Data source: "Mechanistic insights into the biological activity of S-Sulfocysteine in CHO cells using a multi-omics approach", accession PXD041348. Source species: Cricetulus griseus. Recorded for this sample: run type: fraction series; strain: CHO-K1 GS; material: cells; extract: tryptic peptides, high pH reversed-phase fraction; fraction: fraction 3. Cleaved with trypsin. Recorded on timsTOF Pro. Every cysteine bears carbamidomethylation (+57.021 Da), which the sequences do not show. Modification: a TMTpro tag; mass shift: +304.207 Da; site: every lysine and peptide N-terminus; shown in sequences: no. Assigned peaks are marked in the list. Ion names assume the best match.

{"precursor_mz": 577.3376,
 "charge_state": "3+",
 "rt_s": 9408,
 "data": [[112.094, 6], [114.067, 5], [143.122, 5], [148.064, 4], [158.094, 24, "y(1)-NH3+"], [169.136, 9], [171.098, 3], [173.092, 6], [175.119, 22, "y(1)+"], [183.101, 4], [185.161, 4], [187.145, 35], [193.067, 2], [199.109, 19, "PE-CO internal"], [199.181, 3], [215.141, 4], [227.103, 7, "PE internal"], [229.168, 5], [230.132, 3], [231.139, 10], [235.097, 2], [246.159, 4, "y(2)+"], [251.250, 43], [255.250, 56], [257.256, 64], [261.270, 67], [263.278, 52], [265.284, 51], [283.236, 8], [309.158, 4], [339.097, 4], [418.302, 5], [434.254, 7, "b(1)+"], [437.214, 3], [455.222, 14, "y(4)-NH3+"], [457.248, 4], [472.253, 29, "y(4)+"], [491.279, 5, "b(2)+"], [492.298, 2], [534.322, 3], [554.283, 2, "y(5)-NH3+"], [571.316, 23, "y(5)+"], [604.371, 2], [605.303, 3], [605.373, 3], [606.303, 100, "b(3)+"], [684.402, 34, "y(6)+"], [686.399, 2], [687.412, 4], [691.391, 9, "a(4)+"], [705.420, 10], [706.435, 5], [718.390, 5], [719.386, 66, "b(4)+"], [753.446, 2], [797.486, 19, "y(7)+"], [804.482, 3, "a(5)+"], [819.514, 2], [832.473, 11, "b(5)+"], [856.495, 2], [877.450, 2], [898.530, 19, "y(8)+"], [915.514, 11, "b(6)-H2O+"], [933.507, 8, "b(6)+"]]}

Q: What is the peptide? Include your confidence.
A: EGDLITLLVPEAR, 99%

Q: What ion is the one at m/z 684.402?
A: Ion: y(6)+. m/z: 684.402. Corresponds to the last 6 residues (LVPEAR), charge 1+.

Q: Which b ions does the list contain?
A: b1, b2, b3, b4, b5 and b6.